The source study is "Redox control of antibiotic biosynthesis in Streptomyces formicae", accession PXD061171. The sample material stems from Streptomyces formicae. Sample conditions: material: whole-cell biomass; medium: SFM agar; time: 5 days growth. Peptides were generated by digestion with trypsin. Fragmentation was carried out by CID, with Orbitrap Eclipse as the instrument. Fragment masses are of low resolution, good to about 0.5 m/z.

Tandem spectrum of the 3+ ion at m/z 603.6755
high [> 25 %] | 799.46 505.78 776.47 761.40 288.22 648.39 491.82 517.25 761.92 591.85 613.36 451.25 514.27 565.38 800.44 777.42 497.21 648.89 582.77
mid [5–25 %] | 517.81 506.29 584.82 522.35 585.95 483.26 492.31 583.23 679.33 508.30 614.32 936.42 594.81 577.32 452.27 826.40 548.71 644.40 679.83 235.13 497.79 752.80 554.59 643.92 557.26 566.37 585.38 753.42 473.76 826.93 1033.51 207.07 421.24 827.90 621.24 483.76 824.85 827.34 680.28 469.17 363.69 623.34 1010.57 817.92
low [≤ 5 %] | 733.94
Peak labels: y2 at 288.22, b6 2+ at 505.78, y4 at 514.27, y8 2+ at 517.25, b2 at 565.38, b2 isotope at 566.37, y5 at 613.36, y5 isotope at 614.32, b3-H2O at 644.40, b8 2+ at 648.39, y11 2+ at 679.33, b10 2+ at 761.40, b4 at 776.47, b4 isotope at 777.42, y6 at 799.46, y6 isotope at 800.44, b11 2+ at 817.92, y7 at 936.42, b6 at 1010.57, y8 at 1033.51
Potential peptides:
  [TMTpro]-FLPNPHWVPELR, 99%
Modifications: a TMTpro tag on the N-terminus
Share of listed intensity explained: 53%
Bonds covered: 9 of 11
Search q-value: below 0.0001
Precursor neutral mass: 1808.005 Da
Residues whose order the peaks leave open: P3-N4, P9-E10